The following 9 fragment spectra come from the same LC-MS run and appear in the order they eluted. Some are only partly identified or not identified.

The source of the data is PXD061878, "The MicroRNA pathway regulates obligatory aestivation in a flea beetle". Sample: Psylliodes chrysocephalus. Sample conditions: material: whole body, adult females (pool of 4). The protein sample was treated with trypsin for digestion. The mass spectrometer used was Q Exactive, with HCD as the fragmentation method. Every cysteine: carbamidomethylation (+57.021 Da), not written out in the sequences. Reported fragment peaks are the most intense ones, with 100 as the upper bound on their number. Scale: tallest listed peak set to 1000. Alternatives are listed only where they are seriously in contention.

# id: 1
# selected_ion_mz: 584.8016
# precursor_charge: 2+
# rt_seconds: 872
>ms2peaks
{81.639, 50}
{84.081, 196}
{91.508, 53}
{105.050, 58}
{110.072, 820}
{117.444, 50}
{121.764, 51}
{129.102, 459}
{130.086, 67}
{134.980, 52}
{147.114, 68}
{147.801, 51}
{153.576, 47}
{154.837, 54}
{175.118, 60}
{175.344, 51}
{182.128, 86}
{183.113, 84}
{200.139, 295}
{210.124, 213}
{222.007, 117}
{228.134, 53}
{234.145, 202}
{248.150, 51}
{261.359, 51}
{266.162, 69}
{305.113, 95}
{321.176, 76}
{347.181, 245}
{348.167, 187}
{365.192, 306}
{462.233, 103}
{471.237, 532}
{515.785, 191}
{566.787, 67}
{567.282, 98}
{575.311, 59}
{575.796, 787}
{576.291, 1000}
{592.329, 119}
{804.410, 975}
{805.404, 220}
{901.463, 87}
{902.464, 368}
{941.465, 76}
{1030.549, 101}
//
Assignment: none found

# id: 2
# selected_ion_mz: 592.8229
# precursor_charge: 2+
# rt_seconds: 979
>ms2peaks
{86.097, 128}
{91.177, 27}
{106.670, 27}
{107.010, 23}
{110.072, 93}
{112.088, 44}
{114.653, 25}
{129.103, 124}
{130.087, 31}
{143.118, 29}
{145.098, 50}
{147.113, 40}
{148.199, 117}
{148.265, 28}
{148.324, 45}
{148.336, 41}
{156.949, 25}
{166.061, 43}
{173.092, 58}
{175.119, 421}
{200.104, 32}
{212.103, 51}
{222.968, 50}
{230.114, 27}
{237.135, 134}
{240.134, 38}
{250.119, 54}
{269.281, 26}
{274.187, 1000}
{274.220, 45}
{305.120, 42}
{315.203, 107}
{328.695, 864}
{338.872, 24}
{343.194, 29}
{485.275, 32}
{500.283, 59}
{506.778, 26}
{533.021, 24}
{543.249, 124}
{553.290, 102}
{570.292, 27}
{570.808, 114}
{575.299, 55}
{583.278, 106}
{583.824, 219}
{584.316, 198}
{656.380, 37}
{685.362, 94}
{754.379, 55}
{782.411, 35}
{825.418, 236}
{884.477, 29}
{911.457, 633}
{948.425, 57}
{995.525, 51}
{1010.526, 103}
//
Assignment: unknown

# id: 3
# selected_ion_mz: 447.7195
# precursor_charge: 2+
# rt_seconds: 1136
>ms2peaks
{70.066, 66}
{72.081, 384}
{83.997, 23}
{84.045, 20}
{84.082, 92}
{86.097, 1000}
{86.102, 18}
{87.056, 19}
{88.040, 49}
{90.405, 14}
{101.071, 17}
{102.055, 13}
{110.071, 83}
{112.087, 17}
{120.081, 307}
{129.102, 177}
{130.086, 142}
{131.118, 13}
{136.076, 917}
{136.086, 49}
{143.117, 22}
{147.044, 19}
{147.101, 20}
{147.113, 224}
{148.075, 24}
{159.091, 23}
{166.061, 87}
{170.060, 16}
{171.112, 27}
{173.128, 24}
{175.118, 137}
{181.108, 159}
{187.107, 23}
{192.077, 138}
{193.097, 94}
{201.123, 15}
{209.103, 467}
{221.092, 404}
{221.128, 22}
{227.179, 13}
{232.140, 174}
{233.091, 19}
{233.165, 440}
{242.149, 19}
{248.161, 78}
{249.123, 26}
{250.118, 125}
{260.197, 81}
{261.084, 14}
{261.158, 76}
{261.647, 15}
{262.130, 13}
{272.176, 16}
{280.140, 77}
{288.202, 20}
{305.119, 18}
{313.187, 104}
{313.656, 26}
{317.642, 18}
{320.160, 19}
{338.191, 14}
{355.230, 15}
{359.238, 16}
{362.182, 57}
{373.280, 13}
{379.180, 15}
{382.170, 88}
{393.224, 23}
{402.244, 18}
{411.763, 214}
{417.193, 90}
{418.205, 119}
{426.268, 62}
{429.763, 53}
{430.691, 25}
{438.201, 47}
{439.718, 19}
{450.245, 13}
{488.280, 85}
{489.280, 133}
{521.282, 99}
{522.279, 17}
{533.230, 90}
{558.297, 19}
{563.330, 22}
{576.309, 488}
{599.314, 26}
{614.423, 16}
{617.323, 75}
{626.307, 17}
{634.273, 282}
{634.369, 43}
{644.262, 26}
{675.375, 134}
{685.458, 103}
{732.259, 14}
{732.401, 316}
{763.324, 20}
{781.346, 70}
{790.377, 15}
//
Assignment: IFTDADGR (confidence 80%)
What each peak is: 86.097: Imm-L/I; 88.040: Imm-D; 112.087: Imm-R-NH3; 120.081: Imm-F; 175.118: y1; 232.140: y2; 233.165: a2; 261.158: b2; 317.642: y6++; 382.170: y7-H2O++; 418.205: y4; 533.230: y5; 634.273: y6; 781.346: y7

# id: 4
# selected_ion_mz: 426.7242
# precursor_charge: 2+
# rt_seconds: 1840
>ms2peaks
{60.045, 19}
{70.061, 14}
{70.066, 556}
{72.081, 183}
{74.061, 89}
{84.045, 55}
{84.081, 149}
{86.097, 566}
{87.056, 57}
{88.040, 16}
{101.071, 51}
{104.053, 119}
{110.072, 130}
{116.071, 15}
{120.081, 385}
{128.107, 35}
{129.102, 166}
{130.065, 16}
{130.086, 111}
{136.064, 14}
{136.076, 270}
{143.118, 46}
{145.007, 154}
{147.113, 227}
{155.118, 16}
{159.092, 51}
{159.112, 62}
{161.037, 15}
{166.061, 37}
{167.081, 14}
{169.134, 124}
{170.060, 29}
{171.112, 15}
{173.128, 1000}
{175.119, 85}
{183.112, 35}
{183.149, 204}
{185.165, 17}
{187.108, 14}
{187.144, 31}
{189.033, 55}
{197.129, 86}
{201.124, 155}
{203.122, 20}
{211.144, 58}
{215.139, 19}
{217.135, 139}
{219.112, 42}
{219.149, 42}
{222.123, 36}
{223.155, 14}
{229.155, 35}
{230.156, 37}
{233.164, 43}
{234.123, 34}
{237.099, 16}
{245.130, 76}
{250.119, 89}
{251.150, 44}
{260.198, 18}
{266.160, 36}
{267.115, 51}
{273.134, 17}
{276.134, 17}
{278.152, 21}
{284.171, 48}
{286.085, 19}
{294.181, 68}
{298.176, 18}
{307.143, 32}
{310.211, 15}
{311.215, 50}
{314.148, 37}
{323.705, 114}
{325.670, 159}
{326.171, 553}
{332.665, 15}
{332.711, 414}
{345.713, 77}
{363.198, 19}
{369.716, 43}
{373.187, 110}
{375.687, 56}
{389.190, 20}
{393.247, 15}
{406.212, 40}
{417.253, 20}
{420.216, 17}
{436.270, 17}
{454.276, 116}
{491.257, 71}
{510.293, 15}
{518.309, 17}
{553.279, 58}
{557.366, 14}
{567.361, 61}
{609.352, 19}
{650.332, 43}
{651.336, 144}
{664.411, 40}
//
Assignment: unassigned

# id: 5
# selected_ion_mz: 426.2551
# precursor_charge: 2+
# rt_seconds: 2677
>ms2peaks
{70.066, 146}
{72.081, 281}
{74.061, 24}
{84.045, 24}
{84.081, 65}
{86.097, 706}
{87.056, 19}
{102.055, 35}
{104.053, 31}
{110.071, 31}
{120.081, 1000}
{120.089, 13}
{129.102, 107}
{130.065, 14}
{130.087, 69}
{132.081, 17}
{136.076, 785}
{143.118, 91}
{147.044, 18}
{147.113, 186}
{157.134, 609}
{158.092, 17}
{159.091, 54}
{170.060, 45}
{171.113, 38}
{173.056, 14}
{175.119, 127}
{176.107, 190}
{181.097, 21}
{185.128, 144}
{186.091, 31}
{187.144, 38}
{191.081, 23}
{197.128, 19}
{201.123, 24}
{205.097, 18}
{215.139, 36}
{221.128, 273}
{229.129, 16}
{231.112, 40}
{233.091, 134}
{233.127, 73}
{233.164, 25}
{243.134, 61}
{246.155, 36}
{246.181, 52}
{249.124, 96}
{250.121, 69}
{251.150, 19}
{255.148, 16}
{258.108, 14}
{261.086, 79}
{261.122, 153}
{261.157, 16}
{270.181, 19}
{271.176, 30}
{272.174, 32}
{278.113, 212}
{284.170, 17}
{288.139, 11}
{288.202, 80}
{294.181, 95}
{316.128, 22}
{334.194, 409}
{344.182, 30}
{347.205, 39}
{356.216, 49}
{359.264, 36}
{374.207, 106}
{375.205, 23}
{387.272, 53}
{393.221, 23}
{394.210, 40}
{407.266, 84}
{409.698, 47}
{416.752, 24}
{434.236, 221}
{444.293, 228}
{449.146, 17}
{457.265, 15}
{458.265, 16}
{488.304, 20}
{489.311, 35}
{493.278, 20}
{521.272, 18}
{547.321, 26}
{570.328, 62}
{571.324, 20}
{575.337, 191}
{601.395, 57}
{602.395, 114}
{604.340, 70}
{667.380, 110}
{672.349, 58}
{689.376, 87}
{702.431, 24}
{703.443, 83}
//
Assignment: ALPYIFK (confidence 55%)
What each peak is: 70.066: Imm-P; 84.081: Imm-K-NH3; 86.097: Imm-L/I; 120.081: Imm-F; 129.102: y1-H2O; 130.087: y1-NH3; 136.076: Imm-Y; 147.113: y1; 157.134: a2; 185.128: b2; 233.127: internal-PY-CO; 233.164: internal-IF-CO; 261.122: internal-PY; 261.157: internal-IF; 294.181: y2; 334.194: y5++; 374.207: internal-LPY; 407.266: y3; 570.328: y4; 667.380: y5

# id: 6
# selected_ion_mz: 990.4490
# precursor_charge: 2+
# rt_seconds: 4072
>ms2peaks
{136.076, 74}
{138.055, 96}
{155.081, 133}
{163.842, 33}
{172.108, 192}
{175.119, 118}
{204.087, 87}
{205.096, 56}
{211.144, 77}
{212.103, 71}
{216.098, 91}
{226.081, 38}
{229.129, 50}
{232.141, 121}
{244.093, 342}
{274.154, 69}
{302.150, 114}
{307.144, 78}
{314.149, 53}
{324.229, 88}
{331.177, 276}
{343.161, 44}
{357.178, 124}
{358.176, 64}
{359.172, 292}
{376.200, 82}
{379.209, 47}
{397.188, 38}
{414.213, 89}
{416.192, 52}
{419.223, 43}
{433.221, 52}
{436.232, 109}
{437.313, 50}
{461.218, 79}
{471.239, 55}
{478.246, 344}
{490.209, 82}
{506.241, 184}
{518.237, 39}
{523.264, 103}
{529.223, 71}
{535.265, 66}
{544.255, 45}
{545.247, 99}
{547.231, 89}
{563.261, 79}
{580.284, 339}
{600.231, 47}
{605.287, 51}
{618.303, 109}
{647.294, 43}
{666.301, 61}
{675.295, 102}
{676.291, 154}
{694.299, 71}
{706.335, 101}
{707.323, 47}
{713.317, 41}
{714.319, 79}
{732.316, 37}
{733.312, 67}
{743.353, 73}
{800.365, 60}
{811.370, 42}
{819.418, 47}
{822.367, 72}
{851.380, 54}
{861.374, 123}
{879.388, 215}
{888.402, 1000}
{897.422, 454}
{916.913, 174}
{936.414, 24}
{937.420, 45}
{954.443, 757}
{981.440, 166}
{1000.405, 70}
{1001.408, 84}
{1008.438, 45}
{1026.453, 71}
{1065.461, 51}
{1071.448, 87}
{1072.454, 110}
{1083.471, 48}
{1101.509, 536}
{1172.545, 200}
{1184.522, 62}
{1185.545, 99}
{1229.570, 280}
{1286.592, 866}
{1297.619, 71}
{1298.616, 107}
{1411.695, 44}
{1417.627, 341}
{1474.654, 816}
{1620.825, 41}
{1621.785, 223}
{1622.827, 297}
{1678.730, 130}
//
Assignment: no reliable match

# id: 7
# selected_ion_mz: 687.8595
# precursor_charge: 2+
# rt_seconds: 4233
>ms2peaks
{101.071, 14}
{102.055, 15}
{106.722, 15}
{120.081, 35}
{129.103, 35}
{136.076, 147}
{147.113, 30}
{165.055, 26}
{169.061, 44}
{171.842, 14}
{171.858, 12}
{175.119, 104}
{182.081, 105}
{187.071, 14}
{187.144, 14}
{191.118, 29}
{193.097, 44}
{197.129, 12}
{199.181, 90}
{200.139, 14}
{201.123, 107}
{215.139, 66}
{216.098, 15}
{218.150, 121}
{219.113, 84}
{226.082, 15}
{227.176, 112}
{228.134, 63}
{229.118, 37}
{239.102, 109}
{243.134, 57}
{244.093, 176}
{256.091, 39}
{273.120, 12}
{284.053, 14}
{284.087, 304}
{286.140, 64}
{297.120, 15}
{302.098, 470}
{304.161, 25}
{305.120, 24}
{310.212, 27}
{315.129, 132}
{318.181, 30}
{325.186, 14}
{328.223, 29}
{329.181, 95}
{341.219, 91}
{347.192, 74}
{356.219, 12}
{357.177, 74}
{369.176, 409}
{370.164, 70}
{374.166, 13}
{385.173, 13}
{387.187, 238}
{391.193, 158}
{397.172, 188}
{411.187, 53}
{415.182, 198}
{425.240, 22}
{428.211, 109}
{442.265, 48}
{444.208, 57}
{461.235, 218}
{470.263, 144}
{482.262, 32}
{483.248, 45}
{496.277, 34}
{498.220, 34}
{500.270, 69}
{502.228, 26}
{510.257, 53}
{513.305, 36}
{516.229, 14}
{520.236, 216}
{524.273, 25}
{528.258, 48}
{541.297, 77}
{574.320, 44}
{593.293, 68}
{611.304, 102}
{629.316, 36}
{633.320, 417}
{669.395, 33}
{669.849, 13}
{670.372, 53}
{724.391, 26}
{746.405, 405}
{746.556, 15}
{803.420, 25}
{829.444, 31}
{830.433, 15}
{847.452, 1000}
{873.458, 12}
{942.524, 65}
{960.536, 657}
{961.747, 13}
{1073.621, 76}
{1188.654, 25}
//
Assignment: no peptide assigned

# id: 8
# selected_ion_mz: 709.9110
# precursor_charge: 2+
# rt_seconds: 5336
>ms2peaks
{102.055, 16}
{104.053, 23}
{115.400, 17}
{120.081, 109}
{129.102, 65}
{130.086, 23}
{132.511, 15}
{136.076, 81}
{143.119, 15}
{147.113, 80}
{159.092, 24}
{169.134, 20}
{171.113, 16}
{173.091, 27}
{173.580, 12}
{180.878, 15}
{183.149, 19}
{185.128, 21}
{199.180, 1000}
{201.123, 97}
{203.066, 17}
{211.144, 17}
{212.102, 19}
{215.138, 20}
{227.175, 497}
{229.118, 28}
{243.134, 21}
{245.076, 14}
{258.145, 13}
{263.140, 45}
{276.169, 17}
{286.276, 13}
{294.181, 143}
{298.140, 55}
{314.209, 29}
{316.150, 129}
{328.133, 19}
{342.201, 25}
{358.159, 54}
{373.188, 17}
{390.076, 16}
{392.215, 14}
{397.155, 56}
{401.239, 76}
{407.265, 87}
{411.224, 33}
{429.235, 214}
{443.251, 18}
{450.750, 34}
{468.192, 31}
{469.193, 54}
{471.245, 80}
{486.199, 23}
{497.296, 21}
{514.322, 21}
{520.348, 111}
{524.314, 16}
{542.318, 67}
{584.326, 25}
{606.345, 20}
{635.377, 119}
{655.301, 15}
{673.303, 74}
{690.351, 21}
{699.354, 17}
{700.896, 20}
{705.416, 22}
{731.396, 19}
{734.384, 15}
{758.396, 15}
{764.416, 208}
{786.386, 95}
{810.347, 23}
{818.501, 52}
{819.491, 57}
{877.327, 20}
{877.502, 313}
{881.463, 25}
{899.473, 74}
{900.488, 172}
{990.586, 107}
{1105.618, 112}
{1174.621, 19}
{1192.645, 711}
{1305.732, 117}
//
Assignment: unidentified

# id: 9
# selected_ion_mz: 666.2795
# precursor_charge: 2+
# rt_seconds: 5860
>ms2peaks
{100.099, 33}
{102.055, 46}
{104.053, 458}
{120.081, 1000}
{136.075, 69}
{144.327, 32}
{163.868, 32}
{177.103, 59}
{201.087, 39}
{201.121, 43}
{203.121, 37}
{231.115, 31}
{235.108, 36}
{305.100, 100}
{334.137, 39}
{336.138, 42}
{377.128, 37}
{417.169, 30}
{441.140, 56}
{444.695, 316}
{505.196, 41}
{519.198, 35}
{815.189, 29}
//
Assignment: unidentified